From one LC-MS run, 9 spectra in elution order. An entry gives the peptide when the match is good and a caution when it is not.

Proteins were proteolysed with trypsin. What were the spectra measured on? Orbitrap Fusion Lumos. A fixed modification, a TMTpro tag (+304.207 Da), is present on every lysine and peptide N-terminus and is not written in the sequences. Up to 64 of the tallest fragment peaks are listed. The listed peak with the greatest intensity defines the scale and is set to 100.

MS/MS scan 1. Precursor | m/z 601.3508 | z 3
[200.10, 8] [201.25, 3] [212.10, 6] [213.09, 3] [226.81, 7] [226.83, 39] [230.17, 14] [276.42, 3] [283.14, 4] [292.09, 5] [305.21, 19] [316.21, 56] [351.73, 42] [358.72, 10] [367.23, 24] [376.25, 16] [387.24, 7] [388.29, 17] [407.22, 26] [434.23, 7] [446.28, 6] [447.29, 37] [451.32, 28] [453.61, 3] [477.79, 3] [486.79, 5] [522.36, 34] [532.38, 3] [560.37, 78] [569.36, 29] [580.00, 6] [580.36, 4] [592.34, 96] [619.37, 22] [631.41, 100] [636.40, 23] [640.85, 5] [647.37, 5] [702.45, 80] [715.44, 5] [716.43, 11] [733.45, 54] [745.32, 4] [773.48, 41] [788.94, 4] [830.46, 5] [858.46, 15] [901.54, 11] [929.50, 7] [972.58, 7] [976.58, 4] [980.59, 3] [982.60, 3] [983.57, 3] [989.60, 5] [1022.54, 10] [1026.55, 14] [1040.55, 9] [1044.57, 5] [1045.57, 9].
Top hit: not identified

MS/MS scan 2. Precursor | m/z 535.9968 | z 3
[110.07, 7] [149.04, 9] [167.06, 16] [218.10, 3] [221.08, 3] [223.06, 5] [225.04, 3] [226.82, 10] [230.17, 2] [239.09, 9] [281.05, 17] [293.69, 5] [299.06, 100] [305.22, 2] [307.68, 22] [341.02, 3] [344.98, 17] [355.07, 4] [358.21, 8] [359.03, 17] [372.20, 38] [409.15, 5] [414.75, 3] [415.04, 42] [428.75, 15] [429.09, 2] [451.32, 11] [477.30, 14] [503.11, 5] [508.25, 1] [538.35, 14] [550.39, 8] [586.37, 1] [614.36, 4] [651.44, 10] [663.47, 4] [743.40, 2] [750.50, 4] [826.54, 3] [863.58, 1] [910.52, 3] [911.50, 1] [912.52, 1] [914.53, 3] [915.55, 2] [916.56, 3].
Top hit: TAHQ[Deamidated]LVLSK (99%)
PTMs: deamidation on Q4
Molecular formula: C60[13C]14H126N14[15N]4O20
Matched intensity: 32%
Order not shown by the fragments: T1-A2
Labelled peaks: 451.32 [y1+] | 538.35 [y2+] | 651.44 [y3+] | 750.50 [y4+] | 863.58 [y5+] | 477.30 [b2+] | 614.36 [b3+] | 307.68 [b3++] | 743.40 [b4+] | 372.20 [b4++] | 428.75 [b5++] | 586.37 [a3+] | 110.07 [imm. H] | 305.22 [intact tag]

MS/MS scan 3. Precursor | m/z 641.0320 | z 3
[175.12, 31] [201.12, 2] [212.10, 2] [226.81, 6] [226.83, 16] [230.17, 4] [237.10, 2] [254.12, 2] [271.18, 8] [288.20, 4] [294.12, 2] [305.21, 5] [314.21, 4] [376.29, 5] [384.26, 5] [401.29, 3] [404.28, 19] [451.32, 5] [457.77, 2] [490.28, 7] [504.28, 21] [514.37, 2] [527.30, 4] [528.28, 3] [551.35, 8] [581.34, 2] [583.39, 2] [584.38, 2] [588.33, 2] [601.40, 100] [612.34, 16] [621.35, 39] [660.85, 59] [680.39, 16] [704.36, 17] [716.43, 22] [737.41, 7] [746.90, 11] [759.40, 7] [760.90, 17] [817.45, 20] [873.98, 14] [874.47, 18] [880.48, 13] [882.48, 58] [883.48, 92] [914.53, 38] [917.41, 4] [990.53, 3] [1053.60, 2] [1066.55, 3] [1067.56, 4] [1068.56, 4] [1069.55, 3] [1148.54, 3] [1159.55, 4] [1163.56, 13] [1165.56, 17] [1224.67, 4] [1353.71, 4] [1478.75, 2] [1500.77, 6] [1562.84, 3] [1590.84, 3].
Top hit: VFEGNRPTN[Deamidated]SILLR (99%)
PTMs: deamidation on N9
Molecular formula: C79[13C]7H142N22[15N]2O25
Matched intensity: 61%
Order not shown by the fragments: N5-R6, P7-T8
Labelled peaks: 175.12 [y1+] | 288.20 [y2+] | 401.29 [y3+] | 514.37 [y4+] | 601.40 [y5+] | 716.43 [y6+] | 914.53 [y8+] | 457.77 [y8++] | 621.35 [y11++] | 759.40 [y13++] | 404.28 [b1+] | 551.35 [b2+] | 680.39 [b3+] | 737.41 [b4+] | 504.28 [b6++] | 660.85 [b9++] | 704.36 [b10++] | 760.90 [b11++] | 817.45 [b12++] | 271.18 [y2-NH3+] | 384.26 [y3-NH3+] | 583.39 [y5-H2O+] | 584.38 [y5-NH3+] | 1053.60 [y9-NH3+] | 527.30 [y9-NH3++] | 1224.67 [y11-NH3+] | 612.34 [y11-H2O++] | 1353.71 [y12-NH3+] | 1500.77 [y13-NH3+] | 990.53 [b6-NH3+] | 376.29 [a1+] | 201.12 [internal-SI] | 314.21 [internal-SIL] | 305.21 [intact tag]

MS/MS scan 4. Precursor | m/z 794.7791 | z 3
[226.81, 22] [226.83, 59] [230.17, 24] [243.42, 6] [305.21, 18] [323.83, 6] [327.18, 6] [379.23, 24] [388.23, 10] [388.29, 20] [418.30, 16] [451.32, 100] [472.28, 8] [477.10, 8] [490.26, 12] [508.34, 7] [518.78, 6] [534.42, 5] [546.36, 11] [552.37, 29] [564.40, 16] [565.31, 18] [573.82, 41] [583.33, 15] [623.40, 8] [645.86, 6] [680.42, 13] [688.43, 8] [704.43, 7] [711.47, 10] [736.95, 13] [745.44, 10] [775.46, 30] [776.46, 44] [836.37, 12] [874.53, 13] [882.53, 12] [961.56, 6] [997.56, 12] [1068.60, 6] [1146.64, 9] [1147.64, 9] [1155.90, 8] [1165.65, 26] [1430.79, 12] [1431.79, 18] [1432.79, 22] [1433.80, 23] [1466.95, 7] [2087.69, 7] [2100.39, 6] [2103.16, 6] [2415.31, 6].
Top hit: IQGTAVSNAAPAN[Deamidated]GNFLK (98%)
PTMs: deamidation on N13
Molecular formula: C93[13C]14H174N24[15N]4O32
Matched intensity: 38%
Protein: Putative YapH protein (yapH, Q6MNV0)
Order not shown by the fragments: G3-T4, N8-A9, G14-N15
Labelled peaks: 451.32 [y1+] | 564.40 [y2+] | 711.47 [y3+] | 882.53 [y5+] | 997.56 [y6+] | 1068.60 [y7+] | 1165.65 [y8+] | 583.33 [y8++] | 418.30 [b1+] | 546.36 [b2+] | 704.43 [b4+] | 775.46 [b5+] | 874.53 [b6+] | 961.56 [b7+] | 1146.64 [b9+] | 645.86 [y10-NH3++] | 305.21 [intact tag] | 1147.64 [b9+ 13C]

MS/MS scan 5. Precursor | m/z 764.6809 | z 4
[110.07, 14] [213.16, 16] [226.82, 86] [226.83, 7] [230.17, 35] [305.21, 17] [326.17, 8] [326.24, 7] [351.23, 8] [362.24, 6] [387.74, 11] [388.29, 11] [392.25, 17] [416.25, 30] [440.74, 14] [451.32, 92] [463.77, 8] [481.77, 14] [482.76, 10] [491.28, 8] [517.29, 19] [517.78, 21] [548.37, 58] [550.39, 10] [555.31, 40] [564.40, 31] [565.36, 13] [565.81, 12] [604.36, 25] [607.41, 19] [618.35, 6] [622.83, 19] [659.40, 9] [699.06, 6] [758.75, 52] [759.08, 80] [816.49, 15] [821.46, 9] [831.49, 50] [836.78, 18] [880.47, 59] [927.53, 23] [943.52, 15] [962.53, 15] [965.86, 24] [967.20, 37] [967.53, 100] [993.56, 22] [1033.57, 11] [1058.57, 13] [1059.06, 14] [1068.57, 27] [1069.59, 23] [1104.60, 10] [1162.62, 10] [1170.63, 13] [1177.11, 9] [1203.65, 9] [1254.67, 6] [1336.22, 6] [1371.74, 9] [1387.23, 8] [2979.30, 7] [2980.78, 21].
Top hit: GEILGGMAAVEQPEKPAAQPK and a sodium ion in place of a proton (+21.982 Da), position not fixed by the fragments (90%)
Labelled peaks: 451.32 [y1+] | 548.37 [y2+] | 618.35 [y11+++] | 362.24 [b1+] | 491.28 [b2+] | 604.36 [b3+] | 831.49 [b6+] | 962.53 [b7+] | 1033.57 [b8+] | 1104.60 [b9+] | 1254.67 [b19++] | 659.40 [y3-NH3+] | 305.21 [intact tag]

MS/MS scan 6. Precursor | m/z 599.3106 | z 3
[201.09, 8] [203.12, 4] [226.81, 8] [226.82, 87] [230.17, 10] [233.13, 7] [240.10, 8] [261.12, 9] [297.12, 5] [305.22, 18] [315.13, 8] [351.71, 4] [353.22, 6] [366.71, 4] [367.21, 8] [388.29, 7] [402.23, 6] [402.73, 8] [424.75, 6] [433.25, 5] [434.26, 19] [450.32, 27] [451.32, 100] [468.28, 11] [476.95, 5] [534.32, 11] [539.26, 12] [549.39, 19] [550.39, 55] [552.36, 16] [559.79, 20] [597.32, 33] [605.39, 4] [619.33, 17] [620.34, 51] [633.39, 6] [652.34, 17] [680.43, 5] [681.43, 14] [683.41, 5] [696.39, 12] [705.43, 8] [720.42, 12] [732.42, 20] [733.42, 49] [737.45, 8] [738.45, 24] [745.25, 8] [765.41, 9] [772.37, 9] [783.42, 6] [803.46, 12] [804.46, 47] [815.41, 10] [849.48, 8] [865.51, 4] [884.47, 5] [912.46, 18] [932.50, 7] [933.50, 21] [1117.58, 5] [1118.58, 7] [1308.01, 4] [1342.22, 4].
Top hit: YEVSTPYLSW[Trp->Kynurenin]SR (35%)
Labelled peaks: 539.26 [y4+] | 652.34 [y5+] | 815.41 [y6+] | 912.46 [y7+] | 468.28 [b1+] | 597.32 [b2+] | 696.39 [b3+] | 783.42 [b4+] | 884.47 [b5+] | 261.12 [y4-H2O++] | 765.41 [b4-H2O+] | 305.22 [intact tag]

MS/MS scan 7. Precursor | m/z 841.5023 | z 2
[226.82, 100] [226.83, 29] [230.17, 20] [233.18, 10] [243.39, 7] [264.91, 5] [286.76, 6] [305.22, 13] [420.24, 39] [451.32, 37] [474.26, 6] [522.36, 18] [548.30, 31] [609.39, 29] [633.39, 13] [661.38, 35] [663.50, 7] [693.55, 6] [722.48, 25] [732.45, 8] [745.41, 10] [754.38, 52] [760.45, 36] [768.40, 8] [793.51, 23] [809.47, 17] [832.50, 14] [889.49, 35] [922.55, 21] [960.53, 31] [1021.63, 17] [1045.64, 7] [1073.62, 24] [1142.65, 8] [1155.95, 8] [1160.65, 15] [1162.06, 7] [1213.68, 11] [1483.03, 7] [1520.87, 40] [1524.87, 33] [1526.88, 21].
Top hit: DQIVEALSAK (99%)
PTMs: only the fixed ones
Molecular formula: C62[13C]14H130N14[15N]4O23
Matched intensity: 53%
Protein: Large ribosomal subunit protein bL12 (rplL, Q6MJ06)
Order not shown by the fragments: none
Labelled peaks: 451.32 [y1+] | 522.36 [y2+] | 609.39 [y3+] | 722.48 [y4+] | 793.51 [y5+] | 922.55 [y6+] | 1021.63 [y7+] | 420.24 [b1+] | 548.30 [b2+] | 661.38 [b3+] | 760.45 [b4+] | 889.49 [b5+] | 960.53 [b6+] | 1073.62 [b7+] | 1160.65 [b8+] | 1213.68 [b9-H2O+] | 633.39 [a3+] | 732.45 [a4+] | 832.50 [parent-H2O++] | 305.22 [intact tag]

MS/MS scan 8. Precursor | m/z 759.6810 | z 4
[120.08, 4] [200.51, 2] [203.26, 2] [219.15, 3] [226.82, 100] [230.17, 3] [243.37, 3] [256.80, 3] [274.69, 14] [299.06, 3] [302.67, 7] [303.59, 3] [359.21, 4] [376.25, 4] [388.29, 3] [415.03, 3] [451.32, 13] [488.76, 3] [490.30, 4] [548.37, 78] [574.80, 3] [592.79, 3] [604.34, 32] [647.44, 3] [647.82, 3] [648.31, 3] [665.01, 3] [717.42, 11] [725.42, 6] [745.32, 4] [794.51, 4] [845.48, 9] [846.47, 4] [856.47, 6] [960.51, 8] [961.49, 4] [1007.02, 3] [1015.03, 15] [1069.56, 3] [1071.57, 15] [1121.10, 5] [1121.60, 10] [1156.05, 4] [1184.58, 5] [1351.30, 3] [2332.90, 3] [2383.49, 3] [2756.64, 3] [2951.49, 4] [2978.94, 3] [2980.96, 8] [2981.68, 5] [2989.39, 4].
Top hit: ANNIQN[Deamidated]GKFDTTDLVFVPK as its M+1 isotope (90%)
PTMs: deamidation on N6
Molecular formula: C119[13C]21H223N27[15N]6O40
Matched intensity: 52%
Order not shown by the fragments: G7-K8, F9-D10, T11-D13
Labelled peaks: 451.32 [y1+] | 548.37 [y2+] | 274.69 [y2++] | 647.44 [y3+] | 794.51 [y4+] | 376.25 [b1+] | 490.30 [b2+] | 604.34 [b3+] | 717.42 [b4+] | 845.48 [b5+] | 960.51 [b6+] | 725.42 [b8++] | 856.47 [b10++] | 1015.03 [b13++] | 1071.57 [b14++] | 1121.10 [b15++] | 120.08 [imm. F] | 1121.60 [b15++ 13C]

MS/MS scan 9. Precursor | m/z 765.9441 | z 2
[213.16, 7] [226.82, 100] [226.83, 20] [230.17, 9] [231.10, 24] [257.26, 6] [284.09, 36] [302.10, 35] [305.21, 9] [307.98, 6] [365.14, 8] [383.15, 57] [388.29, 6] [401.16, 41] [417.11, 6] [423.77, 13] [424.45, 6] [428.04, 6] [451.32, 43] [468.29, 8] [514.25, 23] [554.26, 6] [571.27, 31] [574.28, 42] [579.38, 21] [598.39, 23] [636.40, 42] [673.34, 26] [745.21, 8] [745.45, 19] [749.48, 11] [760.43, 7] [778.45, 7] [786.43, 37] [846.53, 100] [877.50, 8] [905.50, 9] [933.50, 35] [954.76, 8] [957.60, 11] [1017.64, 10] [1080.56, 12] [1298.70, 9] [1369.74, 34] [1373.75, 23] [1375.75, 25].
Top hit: D[Dehydrated]GDVLFFK (45%); else DGD[Dehydrated]VLFFK (45%)
The fragments leave the site open.
Protein: Ribosome-binding ATPase YchF (ychF, Q6MJR2)
Labelled peaks for the first candidate: 451.32 [y1+] | 598.39 [y2+] | 745.45 [y3+] | 957.60 [y5+] | 574.28 [b3+] | 673.34 [b4+] | 786.43 [b5+] | 933.50 [b6+] | 1080.56 [b7+] | 905.50 [a6+] | 305.21 [intact tag]